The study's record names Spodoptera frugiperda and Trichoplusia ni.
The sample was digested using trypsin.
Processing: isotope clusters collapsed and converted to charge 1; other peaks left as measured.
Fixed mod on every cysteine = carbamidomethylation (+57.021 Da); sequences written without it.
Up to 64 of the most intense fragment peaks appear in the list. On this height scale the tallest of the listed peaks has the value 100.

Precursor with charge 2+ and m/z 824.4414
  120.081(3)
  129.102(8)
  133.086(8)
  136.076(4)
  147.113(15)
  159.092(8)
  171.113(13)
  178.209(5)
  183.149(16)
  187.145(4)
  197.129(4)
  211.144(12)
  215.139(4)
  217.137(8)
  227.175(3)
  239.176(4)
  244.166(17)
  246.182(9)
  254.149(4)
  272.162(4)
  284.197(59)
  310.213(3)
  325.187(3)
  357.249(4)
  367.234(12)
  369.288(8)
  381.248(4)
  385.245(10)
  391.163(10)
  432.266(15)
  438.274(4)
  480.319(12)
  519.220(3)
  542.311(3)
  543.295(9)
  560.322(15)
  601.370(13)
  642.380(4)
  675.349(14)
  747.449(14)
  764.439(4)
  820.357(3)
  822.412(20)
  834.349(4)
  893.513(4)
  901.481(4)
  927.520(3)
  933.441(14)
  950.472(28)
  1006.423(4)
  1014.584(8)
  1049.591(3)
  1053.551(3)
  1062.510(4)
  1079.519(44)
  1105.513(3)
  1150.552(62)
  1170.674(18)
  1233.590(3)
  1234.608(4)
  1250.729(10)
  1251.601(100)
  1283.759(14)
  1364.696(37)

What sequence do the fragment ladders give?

In neutral form, the 2+ precursor at m/z 824.4414 has a mass of 1646.868 Da.

The y ions, taken from the C-terminus, build up from water plus a proton (19.018):
y1 147.113: +128.095 = K
y2 246.182: +99.069 = V
y3 432.266: +186.084 = W
y4 560.322: +128.056 = Q
y5 675.349: +115.027 = D
y6 822.412: +147.063 = F
y7 950.472: +128.060 = Q
y8 1079.519: +129.047 = E
y9 1150.552: +71.033 = A
y10 1251.601: +101.049 = T
y11 1364.696: +113.095 = L/I
Subtracting the last y ion from MH+: 283.18 = unidentified residues

Reading the b ions from the N-terminus, with a proton (1.007) as the start:
b2 171.113: +170.106 = a mass that would fit A + V, or G + L/I
b3 284.197: +113.084 = L/I

These singly charged ions give only part of the sequence: (170.106 Da)LLTAEQFDQWVK. Mass does not tell L from I, so L stands for either.

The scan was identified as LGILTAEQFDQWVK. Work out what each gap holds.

170.106 Da is LG, whose residues add up to 170.106.
Its calculated mass is 1646.867 Da, and the precursor gives 1646.868.

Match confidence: confident
Peaks accounted for:
- y10, 1251.601
- y9, 1150.552
- b3, 284.197
- y8, 1079.519
- y11, 1364.696
- y7, 950.472
- y6, 822.412
- y4, 560.322
- y1, 147.113
- y3, 432.266
- y7-NH3, 933.441
- y5, 675.349
- b2, 171.113
- b5-H2O, 480.319
- internal-QFD, 391.163
- internal-GILT, 385.245
- y2, 246.182
- y4-NH3, 543.295
- W immonium, 159.092
- y1-H2O, 129.102
- internal-LT-H2O, 197.129
- internal-LT-CO, 187.145
- internal-LT, 215.139
- internal-IL, 227.175
- F immonium, 120.081
- internal-QFDQ, 519.220
- y4-H2O, 542.311
- y10-H2O, 1233.590